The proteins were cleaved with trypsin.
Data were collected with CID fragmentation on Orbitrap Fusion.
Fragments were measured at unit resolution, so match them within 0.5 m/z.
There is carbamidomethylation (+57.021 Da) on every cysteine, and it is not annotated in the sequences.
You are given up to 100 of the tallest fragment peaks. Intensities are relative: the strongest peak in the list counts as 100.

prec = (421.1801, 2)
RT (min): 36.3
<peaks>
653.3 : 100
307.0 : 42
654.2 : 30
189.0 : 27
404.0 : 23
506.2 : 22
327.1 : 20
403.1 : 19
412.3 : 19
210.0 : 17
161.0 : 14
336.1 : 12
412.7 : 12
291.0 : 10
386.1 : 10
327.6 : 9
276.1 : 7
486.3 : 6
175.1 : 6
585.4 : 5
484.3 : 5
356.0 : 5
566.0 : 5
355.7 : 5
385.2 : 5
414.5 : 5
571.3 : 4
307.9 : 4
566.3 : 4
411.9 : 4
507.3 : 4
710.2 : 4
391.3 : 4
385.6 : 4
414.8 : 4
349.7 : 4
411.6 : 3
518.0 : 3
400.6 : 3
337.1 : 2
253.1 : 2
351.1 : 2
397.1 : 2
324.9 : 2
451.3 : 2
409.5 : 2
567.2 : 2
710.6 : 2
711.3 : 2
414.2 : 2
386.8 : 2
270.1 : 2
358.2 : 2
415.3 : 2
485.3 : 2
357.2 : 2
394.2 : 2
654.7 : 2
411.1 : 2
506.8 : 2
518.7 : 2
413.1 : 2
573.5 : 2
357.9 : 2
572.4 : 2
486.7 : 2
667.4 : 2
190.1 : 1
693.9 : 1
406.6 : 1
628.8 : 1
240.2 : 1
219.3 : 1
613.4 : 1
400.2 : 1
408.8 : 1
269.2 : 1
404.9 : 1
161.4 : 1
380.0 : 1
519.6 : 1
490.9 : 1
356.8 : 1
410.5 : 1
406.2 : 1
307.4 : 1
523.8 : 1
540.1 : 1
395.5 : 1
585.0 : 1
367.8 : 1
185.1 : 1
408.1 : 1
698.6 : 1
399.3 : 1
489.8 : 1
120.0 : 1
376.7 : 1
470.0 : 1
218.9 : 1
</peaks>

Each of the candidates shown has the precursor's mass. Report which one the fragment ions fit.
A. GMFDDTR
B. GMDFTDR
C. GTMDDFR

The answer is GMFDDTR, option A.

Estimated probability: 98%
Fragment matches:
161.0: a2
175.1: y1
189.0: b2
276.1: y2
327.1: y5 2+
336.1: b3
391.3: y3
412.3: parent-H2O 2+
506.2: y4
653.3: y5
654.2: y5 M+1